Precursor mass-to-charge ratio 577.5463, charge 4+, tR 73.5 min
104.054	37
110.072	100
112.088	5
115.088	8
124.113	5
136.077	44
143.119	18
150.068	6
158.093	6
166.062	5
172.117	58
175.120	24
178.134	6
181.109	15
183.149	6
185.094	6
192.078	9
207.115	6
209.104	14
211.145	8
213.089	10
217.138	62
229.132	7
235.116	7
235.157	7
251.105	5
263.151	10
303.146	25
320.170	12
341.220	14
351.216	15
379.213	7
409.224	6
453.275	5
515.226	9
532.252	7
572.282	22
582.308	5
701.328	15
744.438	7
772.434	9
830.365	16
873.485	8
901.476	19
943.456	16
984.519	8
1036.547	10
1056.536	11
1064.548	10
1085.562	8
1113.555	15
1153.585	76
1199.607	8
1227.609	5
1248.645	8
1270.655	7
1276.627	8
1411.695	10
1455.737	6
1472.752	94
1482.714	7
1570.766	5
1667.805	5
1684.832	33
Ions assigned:
mz,ion
175.120,y1
409.224,y3
572.282,y4
701.328,y5
830.365,y6
943.456,y7
1056.536,y8
1153.585,y9
1472.752,y11
1684.832,y13
158.093,y1-NH3
229.132,y2-NH3
1455.737,y11-NH3
1570.766,y12-NH3
1667.805,y13-NH3
217.138,a2
181.109,int. AH-CO
183.149,int. PL-CO
209.104,int. AH
211.145,int. PL
213.089,int. PD
320.170,int. YR
532.252,int. PDYR
104.054,imm(M)
110.072,imm(H)
112.088,imm(R-NH3)
136.077,imm(Y)
Best match: MIGLAHPDYRPLLEEYYAR, 0.99
PTMs: none; Calculated mass: 2306.1518 Da; Precursor error: +1.9 ppm; Share of listed intensity explained: 63%; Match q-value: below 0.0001; Protein: Acetyl-CoA hydrolase (Cgl2569, Q8NMK4); Protein positions: 462-480; Order not shown by the fragments: M1-H6, P7-D8, Y9-R10, Y17-A18

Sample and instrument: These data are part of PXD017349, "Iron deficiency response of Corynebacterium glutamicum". Taxon: Corynebacterium glutamicum ATCC 13032. Cells disrupted by bead beating; soluble proteins digested in solution with trypsin; ultrafiltered through a 10 kDa filter; nanoLC-MS/MS shotgun (DDA) and SWATH-MS on a TripleTOF 6600. Sample conditions: strain: ATCC 13032; genotype: wild type; material: cells; medium: glucose minimal medium; time: late exponential phase; treatment: regular iron; dose: 36 µM iron. Digestion was done with trypsin. MS/MS acquired on TripleTOF 6600.